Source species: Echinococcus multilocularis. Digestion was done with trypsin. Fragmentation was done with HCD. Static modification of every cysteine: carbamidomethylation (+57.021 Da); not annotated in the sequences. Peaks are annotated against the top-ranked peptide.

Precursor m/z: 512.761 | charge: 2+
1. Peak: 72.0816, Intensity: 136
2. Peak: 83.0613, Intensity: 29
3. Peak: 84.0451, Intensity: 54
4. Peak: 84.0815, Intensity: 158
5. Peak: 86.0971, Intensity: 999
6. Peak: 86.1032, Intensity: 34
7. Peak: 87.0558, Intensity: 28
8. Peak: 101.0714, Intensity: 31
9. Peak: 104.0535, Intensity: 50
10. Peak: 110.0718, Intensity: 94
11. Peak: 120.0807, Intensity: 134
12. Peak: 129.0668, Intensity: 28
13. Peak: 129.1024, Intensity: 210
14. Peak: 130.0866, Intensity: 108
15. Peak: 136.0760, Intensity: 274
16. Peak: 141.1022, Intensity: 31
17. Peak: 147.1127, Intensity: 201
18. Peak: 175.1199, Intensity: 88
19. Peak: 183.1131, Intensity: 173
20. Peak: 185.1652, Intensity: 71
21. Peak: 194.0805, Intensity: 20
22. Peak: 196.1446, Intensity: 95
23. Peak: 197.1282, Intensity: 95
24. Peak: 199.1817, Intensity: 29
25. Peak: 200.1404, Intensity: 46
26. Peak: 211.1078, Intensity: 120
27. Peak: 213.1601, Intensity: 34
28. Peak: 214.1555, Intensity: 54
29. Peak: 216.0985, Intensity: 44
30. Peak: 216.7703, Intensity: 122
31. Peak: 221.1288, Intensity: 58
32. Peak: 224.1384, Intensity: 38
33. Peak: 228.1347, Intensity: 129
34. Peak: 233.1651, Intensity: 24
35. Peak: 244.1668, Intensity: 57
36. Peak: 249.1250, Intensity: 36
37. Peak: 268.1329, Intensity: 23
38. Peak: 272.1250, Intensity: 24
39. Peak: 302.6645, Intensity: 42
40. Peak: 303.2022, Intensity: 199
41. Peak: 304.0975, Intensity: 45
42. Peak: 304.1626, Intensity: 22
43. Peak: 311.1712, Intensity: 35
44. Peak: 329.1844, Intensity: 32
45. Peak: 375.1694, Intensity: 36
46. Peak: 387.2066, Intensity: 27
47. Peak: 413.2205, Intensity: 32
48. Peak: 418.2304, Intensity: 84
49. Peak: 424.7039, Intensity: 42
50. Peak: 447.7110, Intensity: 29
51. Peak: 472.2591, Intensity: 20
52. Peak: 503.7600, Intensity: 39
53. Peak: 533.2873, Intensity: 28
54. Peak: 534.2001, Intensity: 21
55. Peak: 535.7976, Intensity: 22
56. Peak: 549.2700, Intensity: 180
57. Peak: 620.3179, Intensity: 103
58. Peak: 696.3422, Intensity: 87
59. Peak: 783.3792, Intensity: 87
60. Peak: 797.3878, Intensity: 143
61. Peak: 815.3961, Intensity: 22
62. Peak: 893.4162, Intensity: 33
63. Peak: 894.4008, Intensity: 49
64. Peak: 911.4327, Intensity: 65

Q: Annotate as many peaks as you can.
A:
ion	m/z
y1 +K	147.1127
y3 +GV	303.2022
y4 +D	418.2304
y5 +M	549.2700
y6 +F	696.3422
y7 +T	797.3878
y8 +N	911.4327
b2 +LN	228.1347
b3 +T	329.1844
y1-H2O	129.1024
y1-NH3	130.0866
y8-H2O	893.4162
y8-NH3	894.4008
y8-NH3 2+	447.7110
b2-NH3	211.1078
b3-H2O	311.1712
a2	200.1404
parent-H2O 2+	503.7600
int(NT)	216.0985
int(TF-CO)	221.1288
int(TF)	249.1250
int(DGV)	272.1250
int(MDG)	304.0975
Imm-V	72.0816
Imm-K-NH3	84.0815
Imm-L/I	86.0971
Imm-N	87.0558
Imm-M	104.0535
Imm-F	120.0807

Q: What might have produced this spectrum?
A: LNTFMDGVK 99%